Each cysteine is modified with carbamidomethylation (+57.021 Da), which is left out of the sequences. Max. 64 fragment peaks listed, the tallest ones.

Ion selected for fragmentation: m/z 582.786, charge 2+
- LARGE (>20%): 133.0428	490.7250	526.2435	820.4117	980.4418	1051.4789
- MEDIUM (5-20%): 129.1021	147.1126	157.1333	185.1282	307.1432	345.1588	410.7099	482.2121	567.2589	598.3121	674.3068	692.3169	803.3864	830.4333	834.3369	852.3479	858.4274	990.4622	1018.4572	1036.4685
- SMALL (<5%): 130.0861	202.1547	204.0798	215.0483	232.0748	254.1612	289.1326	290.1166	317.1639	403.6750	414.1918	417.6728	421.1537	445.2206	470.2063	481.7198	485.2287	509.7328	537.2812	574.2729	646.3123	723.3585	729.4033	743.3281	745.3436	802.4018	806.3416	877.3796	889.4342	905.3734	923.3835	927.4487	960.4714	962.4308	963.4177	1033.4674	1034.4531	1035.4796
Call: IACPRPYCK
Chance of being right: 99%
Could also be: none in contention
Cleavages seen: 8 of 8 | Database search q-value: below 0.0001 | Protein: Type 1 phosphatidylinositol 4,5-bisphosphate 4-phosphatase (PIP4P1, Q86T03) | Protein positions: 140-148 | Taxon: Homo sapiens | Order taken from the database: none
Peak annotations: y1 = 147.1126; y2 = 307.1432; y3 = 470.2063; y4 = 567.2589; y5 = 723.3585; y6 = 820.4117; y6^2+ = 410.7099; y7 = 980.4418; y7^2+ = 490.7250; y8 = 1051.4789; y8^2+ = 526.2435; b2 = 185.1282; b3 = 345.1588; b5 = 598.3121; b7 = 858.4274; b8 = 1018.4572; b8^2+ = 509.7328; y1-18 = 129.1021; y1-17 = 130.0861; y2-18 = 289.1326; y2-17 = 290.1166; y6-17 = 803.3864; y7-17 = 963.4177; y7-17^2+ = 482.2121; y8-17 = 1034.4531; a2 = 157.1333; a3 = 317.1639; a7 = 830.4333; a8 = 990.4622; p-17^2+ = 574.2729; int AC-28 = 204.0798; int AC = 232.0748; int PR = 254.1612; int CPR = 414.1918; int PYC = 421.1537; int ACPR = 485.2287; int PRPYC = 674.3068; Imm-C(cam) = 133.0428

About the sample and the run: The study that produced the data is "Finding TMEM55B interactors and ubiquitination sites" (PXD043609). Organism(s): Homo sapiens. Experimental condition: strain: U2OS; material: cells; genotype: overexpression of TMEM55B-GFP; extract: GFP immunoprecipitation, gel bands. The proteins were cleaved with trypsin. Peptides were fragmented with HCD and the spectra were recorded on Orbitrap Fusion Lumos.